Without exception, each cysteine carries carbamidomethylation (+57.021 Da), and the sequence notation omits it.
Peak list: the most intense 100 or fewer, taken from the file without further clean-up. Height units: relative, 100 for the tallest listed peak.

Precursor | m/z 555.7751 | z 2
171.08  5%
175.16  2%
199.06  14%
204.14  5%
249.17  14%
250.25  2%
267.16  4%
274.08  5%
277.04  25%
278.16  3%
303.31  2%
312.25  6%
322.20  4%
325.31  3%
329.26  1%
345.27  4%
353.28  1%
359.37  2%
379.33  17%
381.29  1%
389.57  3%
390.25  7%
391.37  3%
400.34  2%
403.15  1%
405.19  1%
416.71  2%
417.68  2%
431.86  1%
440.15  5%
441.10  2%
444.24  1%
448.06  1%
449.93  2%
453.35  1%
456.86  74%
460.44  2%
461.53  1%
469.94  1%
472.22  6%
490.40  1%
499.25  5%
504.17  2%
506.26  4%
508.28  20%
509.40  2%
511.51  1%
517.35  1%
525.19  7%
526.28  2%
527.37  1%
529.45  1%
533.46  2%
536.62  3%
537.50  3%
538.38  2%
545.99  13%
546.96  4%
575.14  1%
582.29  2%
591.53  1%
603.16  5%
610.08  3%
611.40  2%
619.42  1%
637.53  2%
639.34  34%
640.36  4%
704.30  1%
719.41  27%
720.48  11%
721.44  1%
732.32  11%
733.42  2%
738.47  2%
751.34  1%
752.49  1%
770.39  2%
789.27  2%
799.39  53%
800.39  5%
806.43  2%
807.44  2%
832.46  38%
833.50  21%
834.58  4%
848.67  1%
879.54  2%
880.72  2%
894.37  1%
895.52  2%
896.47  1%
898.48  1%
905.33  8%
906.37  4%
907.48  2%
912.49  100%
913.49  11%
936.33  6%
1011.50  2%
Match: VVLCMEGFR
ID confidence: 99%
Modifications: only the fixed ones
Formula: C48H79N13O13S2
Monoisotopic mass: 1109.5362 Da
Error: -0.5 ppm
Bonds covered: 8 of 8
Fragment assignments: {"912.49": "y7", "456.86": "y7²⁺", "799.39": "y6", "639.34": "y5", "508.28": "y4", "379.33": "y3", "199.06": "b2", "913.49": "y7 M+1", "732.32": "b6", "936.33": "b8", "472.22": "b4", "312.25": "b3", "800.39": "y6 M+1", "171.08": "a2", "506.26": "y8²⁺", "322.20": "y2", "640.36": "y5 M+1", "789.27": "b7", "1011.50": "y8", "733.42": "b6 M+1", "509.40": "y4 M+1"}

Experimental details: The sample material stems from Oryza sativa. Conditions of this sample: material: undifferentiated cultured cells; extract: tryptic digest. Proteins were subjected to digestion with trypsin. Instrument | LTQ Orbitrap. MS2 resolution: low (0.5 m/z tolerance).